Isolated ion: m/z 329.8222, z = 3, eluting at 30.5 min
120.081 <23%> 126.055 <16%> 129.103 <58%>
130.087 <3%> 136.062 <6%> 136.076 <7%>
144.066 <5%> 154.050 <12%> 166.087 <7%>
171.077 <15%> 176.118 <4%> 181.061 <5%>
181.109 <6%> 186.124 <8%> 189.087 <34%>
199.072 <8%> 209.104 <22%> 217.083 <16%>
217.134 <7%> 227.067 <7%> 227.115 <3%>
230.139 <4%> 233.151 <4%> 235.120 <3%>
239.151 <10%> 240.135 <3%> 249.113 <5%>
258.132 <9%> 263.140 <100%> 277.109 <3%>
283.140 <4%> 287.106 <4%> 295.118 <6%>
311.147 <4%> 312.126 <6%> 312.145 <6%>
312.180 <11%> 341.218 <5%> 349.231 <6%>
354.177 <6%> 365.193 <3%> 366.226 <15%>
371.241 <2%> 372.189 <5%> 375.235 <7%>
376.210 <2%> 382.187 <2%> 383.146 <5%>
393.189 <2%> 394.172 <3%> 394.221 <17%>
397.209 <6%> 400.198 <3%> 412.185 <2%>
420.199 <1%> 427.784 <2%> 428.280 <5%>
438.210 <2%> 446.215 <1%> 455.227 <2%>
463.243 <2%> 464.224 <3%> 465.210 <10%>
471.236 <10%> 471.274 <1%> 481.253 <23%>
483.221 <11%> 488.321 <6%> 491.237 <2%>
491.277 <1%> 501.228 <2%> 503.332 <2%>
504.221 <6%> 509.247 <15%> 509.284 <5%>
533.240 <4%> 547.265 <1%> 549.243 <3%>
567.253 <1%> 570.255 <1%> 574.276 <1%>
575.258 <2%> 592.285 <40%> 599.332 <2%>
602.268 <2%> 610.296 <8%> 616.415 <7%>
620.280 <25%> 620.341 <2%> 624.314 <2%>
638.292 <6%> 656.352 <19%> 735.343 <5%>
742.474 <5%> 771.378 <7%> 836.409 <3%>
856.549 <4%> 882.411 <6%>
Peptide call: SEDGKAHPF, 99%
Elemental formula: C43H62N12O15; Calculated monoisotopic mass: 986.4458 Da; Precursor error: -1.0 ppm; Explained intensity: 32%; Protein match: PDZ and LIM domain protein 3 (PDLIM3, Q53GG5); Organism: Homo sapiens; Order taken from the database: S1-E2
Fragment annotation: {"166.087": "y1+", "263.140": "y2+", "400.198": "y3+", "471.236": "y4+", "599.332": "y5+", "656.352": "y6+", "771.378": "y7+", "217.083": "b2+", "382.187": "y3-H2O+", "882.411": "y8-H2O+", "199.072": "b2-H2O+", "570.255": "b6-H2O+", "189.087": "a2+", "372.189": "int DGKA", "394.221": "int GKAH", "120.081": "imm(F)"}

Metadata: The sample under study is from Homo sapiens. No protease was added before measurement. Data acquired on orbitrap.